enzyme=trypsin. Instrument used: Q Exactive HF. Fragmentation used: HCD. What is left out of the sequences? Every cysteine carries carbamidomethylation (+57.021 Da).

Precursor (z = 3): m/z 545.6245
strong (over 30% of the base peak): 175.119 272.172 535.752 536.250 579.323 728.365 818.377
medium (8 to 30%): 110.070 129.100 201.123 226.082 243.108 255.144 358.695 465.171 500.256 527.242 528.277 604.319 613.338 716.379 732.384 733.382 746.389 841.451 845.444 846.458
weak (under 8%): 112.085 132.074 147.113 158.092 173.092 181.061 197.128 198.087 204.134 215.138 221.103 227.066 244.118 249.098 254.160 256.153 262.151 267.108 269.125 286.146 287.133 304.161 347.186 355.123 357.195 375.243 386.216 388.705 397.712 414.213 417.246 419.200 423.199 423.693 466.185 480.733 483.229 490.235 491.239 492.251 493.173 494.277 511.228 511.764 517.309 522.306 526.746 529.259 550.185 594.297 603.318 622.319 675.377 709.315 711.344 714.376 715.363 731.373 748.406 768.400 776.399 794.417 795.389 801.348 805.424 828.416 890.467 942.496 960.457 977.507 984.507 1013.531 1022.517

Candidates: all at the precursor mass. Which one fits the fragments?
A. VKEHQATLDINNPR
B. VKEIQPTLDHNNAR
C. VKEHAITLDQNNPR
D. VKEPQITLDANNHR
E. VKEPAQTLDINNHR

(A)

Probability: 0.99
Labelled peaks: [(110.070, "imm H"), (112.085, "imm R-NH3"), (158.092, "y_1-NH3"), (175.119, "y_1"), (254.160, "y_2-H2O"), (255.144, "y_2-NH3"), (272.172, "y_2"), (347.186, "b_6²⁺"), (386.216, "y_3"), (388.705, "b_7-H2O²⁺"), (397.712, "b_7²⁺"), (483.229, "y_4-NH3"), (494.277, "b_4"), (500.256, "y_4"), (511.764, "b_9²⁺"), (604.319, "b_5-H2O"), (613.338, "y_5"), (622.319, "b_5"), (711.344, "y_6-NH3"), (728.365, "y_6"), (768.400, "y_13²⁺"), (776.399, "b_7-H2O"), (794.417, "b_7"), (841.451, "y_7"), (890.467, "b_8-NH3"), (942.496, "y_8"), (1013.531, "y_9"), (1022.517, "b_9")]